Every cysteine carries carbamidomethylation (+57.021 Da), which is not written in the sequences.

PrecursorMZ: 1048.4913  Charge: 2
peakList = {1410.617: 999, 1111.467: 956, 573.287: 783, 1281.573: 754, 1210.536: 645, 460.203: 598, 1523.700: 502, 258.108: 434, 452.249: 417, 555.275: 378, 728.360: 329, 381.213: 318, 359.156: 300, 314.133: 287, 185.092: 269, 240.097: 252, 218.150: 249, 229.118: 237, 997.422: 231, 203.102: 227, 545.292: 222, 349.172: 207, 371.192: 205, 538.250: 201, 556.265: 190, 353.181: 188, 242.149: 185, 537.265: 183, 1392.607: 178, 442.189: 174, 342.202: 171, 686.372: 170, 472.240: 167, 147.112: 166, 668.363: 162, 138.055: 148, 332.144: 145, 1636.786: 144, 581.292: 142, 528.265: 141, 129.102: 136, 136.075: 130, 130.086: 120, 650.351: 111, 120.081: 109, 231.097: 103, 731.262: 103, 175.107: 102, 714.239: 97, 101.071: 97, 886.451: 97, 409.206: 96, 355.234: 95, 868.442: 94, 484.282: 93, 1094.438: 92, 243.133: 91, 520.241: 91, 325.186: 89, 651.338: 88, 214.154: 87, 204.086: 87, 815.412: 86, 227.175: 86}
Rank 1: TTEQLIEAVNN(-17.03)GDFEAYAK
How sure: favoured
Other candidates: TTEQLIEAVN(-17.03)NGDFEAYAK (outside chance)
Positional isomers that this scan does not fully resolve.
Precursor neutral mass: 2094.968 Da
Fragment matches, taking the likeliest candidate: 147.112 is y1 +K; 218.150 is y2 +A; 381.213 is y3 +Y; 452.249 is y4 +A; 581.292 is y5 +E; 728.360 is y6 +F; 997.422 is y9 +N(-17.03)GD; 1111.467 is y10 +N; 1210.536 is y11 +V; 1281.573 is y12 +A; 1410.617 is y13 +E; 1523.700 is y14 +I; 1636.786 is y15 +L; 203.102 is b2 +TT; 332.144 is b3 +E; 460.203 is b4 +Q; 573.287 is b5 +L; 686.372 is b6 +I; 815.412 is b7 +E; 886.451 is b8 +A; 129.102 is y1-H2O; 130.086 is y1-NH3; 1094.438 is y10-NH3; 1392.607 is y13-H2O; 185.092 is b2-H2O; 314.133 is b3-H2O; 442.189 is b4-H2O; 555.275 is b5-H2O; 556.265 is b5-NH3; 668.363 is b6-H2O; 868.442 is b8-H2O; 175.107 is a2; 545.292 is a5; 214.154 is int. QL-CO; 227.175 is int. LI; 231.097 is int. TE; 240.097 is int. EQ-H2O; 242.149 is int. QL; 243.133 is int. IE; 258.108 is int. EQ; 353.181 is int. EQL-H2O; 355.234 is int. QLI; 359.156 is int. TEQ; 371.192 is int. EQL; 472.240 is int. TEQL; 101.071 is immonium Q; 120.081 is immonium F; 136.075 is immonium Y

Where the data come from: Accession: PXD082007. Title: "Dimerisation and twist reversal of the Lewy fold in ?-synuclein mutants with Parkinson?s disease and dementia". The sample was obtained from Homo sapiens. Sample conditions: material: brain; extract: sarkosyl-insoluble fraction; method: label-free LC-MS/MS, Q Exactive Plus. Peptides were generated by digestion with trypsin. Fragmentation | HCD.